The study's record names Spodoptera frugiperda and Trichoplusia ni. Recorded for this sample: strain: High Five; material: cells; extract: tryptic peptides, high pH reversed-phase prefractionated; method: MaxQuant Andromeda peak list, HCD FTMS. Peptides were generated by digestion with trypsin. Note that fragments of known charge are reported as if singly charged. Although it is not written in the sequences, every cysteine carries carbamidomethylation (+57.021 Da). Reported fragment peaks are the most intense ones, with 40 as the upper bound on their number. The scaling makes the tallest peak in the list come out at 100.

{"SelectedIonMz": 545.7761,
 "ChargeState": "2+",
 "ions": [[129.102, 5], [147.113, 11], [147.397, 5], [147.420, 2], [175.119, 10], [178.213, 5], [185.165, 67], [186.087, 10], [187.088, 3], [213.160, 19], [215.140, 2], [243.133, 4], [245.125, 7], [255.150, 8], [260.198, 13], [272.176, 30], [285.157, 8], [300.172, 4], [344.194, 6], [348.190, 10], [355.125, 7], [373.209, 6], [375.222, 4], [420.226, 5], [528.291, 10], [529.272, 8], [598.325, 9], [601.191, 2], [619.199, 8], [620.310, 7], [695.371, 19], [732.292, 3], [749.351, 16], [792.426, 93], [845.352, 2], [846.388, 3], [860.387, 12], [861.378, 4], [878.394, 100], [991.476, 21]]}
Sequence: VIEENMDIK
Est. probability: 99%
Formula: C46H79N11O17S | Calculated mass: 1089.5376 Da | Matched intensity: 51% | Bonds covered: 7 of 8 | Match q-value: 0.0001 | Residues whose order the peaks leave open: N5-M6
Fragment assignments: 129.102 y1-H2O; 147.113 y1; 185.165 a2; 213.160 b2; 215.140 internal IE-CO; 243.133 internal IE; 245.125 y4-NH3(2+); 260.198 y2; 375.222 y3; 620.310 y5; 749.351 y6; 860.387 y7-H2O; 878.394 y7; 991.476 y8